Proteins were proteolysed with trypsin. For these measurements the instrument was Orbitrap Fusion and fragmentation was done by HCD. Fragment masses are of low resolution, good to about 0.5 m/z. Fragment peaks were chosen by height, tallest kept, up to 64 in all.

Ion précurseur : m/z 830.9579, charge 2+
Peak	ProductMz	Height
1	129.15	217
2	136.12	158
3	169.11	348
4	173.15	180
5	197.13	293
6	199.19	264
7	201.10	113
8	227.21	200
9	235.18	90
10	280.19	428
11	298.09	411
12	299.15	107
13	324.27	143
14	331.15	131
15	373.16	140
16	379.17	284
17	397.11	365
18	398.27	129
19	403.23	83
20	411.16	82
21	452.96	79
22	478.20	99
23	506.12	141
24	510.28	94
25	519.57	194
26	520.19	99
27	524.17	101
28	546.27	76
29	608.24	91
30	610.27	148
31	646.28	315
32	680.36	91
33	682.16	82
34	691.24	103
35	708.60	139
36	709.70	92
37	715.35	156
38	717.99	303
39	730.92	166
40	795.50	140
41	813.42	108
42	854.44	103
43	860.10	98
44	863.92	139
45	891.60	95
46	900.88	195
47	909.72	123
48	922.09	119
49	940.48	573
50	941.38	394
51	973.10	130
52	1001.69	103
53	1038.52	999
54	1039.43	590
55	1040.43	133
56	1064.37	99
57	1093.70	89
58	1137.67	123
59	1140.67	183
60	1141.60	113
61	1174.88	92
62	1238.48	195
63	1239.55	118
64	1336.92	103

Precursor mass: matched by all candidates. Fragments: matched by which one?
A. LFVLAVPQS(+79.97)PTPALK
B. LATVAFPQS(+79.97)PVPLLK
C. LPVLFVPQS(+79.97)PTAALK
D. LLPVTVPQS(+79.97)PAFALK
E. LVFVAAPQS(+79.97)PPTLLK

The answer is D.

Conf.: 0.98
Annotation: 1038.52: y(9) | 1039.43: y(9) M+1 | 940.48: y(9)-98 | 941.38: y(8) | 646.28: y(6) | 717.99: y(13)^2 | 199.19: a(2) | 129.15: y(1)-18 | 227.21: b(2) | 1238.48: y(11) | 1140.67: y(11)-98 | 715.35: y(7)-98 | 324.27: b(3) | 331.15: y(3) | 1137.67: y(10) | 1141.60: y(11)-98 M+1 | 813.42: y(7) | 1336.92: y(13)-98 | 524.17: b(5) | 478.20: y(4)